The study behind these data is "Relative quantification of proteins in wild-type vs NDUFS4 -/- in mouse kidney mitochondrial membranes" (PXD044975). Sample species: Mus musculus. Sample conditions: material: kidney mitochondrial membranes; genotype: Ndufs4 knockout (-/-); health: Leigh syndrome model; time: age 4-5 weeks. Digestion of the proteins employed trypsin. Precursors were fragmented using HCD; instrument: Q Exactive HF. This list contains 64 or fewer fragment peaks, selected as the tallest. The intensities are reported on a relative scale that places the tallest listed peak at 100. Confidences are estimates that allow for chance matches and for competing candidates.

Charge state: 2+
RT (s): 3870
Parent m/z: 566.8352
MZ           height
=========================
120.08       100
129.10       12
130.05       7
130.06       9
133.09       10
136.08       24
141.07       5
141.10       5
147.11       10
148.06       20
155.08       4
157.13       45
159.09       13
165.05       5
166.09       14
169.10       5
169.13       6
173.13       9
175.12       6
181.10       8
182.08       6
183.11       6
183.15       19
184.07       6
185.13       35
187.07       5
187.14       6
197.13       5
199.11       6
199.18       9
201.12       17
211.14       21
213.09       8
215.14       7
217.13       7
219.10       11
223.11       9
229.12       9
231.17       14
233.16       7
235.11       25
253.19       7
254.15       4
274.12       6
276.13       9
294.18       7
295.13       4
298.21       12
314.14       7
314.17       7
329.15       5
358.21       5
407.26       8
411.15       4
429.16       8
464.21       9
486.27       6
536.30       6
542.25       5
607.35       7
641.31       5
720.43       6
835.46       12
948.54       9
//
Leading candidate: ALLDIAELFK
P(correct): 99%
Runners-up: nothing close
PTMs: none
Elemental formula: C54H89N11O15
Theoretical neutral mass: 1131.6540 Da
Precursor mass error: +1.7 ppm
Intensity explained: 39%
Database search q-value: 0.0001
Source protein: Carnitine O-palmitoyltransferase 1, muscle isoform (Cpt1b, Q924X2)
Position in protein: 757-766
Protein's organism: Mus musculus
Peaks accounted for: 147.11 y1 +K, 294.18 y2 +F, 407.26 y3 +L, 536.30 y4 +E, 607.35 y5 +A, 720.43 y6 +I, 835.46 y7 +D, 948.54 y8 +L, 185.13 b2 +AL, 298.21 b3 +L, 129.10 y1-H2O, 157.13 a2, 314.17 internal-IAE, 120.08 Imm-F